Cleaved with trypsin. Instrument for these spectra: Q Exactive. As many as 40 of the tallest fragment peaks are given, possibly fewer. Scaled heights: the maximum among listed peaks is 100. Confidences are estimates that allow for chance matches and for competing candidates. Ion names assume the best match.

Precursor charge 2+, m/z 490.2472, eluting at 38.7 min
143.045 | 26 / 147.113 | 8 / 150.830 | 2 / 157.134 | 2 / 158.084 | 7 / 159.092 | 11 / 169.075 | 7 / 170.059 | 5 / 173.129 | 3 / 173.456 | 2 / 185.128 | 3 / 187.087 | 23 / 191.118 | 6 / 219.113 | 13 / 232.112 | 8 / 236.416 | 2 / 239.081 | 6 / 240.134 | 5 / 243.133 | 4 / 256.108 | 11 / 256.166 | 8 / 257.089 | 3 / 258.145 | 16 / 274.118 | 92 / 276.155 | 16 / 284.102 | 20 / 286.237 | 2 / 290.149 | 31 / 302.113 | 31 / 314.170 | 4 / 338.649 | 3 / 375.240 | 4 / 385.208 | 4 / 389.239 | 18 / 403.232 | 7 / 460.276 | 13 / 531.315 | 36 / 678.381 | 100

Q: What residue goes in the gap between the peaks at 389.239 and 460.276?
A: Here the gap is 71.037, a match for alanine (A) with its residue mass of 71.037.

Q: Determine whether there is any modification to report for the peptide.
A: The answer is no.

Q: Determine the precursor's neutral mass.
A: It comes to 978.480 Da, via (m/z − 1.00728) × 2.

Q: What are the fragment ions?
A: y1 +K 147.113; y2 +E 276.155; y3 +L 389.239; y4 +A 460.276; y5 +A 531.315; y6 +F 678.381; b2 +DW 302.113; y2-H2O 258.145; b2-H2O 284.102; a2 274.118; AL-CO internal 157.134; AL internal 185.128; FA-CO internal 191.118; FA internal 219.113; LE internal 243.133; AAL internal 256.166; FAA internal 290.149; ALE internal 314.170; AALE internal 385.208; FAAL internal 403.232; imm(W) 159.092

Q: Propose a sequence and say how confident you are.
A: DWFAALEK
Chance of being right: 99%

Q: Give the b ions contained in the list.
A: b2.

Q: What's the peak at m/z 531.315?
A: Peak at m/z 531.315, assigned y5: the last 5 residues (AALEK), charge 1+.

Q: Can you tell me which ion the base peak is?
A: m/z 678.381, ion y6, the last 6 residues (FAALEK), charge 1+.